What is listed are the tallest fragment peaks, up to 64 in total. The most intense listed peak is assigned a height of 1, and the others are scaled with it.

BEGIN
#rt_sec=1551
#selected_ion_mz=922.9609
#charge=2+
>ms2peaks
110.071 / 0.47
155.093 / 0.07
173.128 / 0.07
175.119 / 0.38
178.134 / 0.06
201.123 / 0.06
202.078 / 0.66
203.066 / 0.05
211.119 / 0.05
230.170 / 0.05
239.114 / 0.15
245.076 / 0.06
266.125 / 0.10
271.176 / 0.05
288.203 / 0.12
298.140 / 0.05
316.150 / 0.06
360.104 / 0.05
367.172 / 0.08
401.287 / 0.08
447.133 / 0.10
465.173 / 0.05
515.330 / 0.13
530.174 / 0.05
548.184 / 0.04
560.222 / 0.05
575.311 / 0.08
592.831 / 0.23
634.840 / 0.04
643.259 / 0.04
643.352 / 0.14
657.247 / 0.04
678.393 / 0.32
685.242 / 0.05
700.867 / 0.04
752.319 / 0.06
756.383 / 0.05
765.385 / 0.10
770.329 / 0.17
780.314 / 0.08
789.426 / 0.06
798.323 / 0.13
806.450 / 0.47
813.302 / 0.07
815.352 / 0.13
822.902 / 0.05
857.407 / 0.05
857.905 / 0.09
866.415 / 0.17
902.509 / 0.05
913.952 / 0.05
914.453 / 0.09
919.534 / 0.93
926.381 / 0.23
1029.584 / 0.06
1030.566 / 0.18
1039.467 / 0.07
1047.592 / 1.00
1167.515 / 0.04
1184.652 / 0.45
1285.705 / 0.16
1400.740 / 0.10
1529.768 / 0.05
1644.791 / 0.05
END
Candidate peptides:
1. ISDEDTHQLQYNLIR	0.99
Mods: none | Formula: C79H125N23O28 | Monoisotopic mass: 1843.9064 Da | Share of listed intensity explained: 83% | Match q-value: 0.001 | Neutral mass: 1843.907 Da | Residues whose order the peaks leave open: none
Fragment matches:
y1 175.119
y2 288.203
y3 401.287
y4 515.330
y5 678.393
y6 806.450
y7 919.534
y8 1047.592
y9 1184.652
y9(2+) 592.831
y10 1285.705
y10(2+) 643.352
y11(2+) 700.867
y12 1529.768
y12(2+) 765.385
y13 1644.791
y13(2+) 822.902
y14(2+) 866.415
b2 201.123
b3 316.150
b5 560.222
b7 798.323
b8 926.381
b9 1039.467
y2-17 271.176
y6-17 789.426
y7-17 902.509
y8-17 1030.566
y10-17(2+) 634.840
y12-18(2+) 756.383
y14-18(2+) 857.407
y14-17(2+) 857.905
b3-18 298.140
b6-18 643.259
b7-18 780.314
a2 173.128
a7 770.329
p-18(2+) 913.952
p-17(2+) 914.453
internal SD 203.066
internal TH-28 211.119
internal TH 239.114
internal DE 245.076
internal HQ 266.125
internal DED 360.104
internal THQ 367.172
internal SDED 447.133
immonium H 110.071

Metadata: The sample originates from Chryseobacterium sp. P567. Recorded for this sample: strain: WX1; material: cells; time: 24 h; medium: doxycycline degradation medium. The digestion used trypsin. Instrument: Orbitrap Exploris 480 (fragmentation by HCD).